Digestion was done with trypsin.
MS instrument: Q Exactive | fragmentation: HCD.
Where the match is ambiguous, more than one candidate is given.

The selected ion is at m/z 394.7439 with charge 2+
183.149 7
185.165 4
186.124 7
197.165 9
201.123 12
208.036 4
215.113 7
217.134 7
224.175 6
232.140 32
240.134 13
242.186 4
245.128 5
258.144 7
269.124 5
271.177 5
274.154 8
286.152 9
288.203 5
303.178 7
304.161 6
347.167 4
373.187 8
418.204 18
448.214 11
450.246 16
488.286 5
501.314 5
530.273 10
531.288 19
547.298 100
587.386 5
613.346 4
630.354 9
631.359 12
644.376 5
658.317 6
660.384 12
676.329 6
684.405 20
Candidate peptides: {"KLPFAGR": "99%"}
Calculated mass: 787.4705 Da; Precursor mass error: +3.5 ppm; Explained intensity: 52%; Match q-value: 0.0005; Measured neutral mass: 787.473 Da
Annotation:
232.14: y2
303.18: y3
450.25: y4
547.30: y5
274.15: y5++
660.38: y6
242.19: b2
215.11: y2-NH3
286.15: y3-NH3
530.27: y5-NH3
224.18: b2-H2O
217.13: PF-CO internal
245.13: PF internal
373.19: PFAG internal